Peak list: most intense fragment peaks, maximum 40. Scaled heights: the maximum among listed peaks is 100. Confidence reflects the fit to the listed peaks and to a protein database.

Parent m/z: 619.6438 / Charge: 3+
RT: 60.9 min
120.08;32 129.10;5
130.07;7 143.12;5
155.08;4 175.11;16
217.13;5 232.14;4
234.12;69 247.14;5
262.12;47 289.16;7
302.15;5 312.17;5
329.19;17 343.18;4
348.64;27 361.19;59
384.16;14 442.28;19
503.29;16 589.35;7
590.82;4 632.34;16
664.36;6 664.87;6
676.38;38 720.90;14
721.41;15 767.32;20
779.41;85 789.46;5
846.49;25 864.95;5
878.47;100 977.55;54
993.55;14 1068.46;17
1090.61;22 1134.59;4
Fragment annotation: 329.19 -> y3 | 442.28 -> y4 | 589.35 -> y5 | 676.38 -> y6 | 789.46 -> y7 | 846.49 -> y8 | 993.55 -> y9 | 1090.61 -> y10 | 155.08 -> b2 | 348.64 -> b7 2+ | 767.32 -> b8 | 384.16 -> b8 2+ | 1068.46 -> b11 | 312.17 -> y3-NH3 | 302.15 -> int PFG | 120.08 -> F immonium
Best hit: PGGTMHDAPFGISFIGPR [99%]
Molecular formula: C84H125N23O23S; Mass error: +3.0 ppm; Backbone bonds with an ion: 10 of 17; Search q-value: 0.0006; From protein: Amidase domain-containing protein (BruAb2_0098, Q579Y5); Protein's organism: Brucella abortus; Residues the ladder does not order: P1-G2, G3-D7, G16-R18

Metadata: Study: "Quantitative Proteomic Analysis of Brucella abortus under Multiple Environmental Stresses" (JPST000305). Taxonomy: Brucella abortus. Sample conditions: strain: 104-M; material: cells. The peptides come from proteins digested with trypsin. MS instrument: Q Exactive.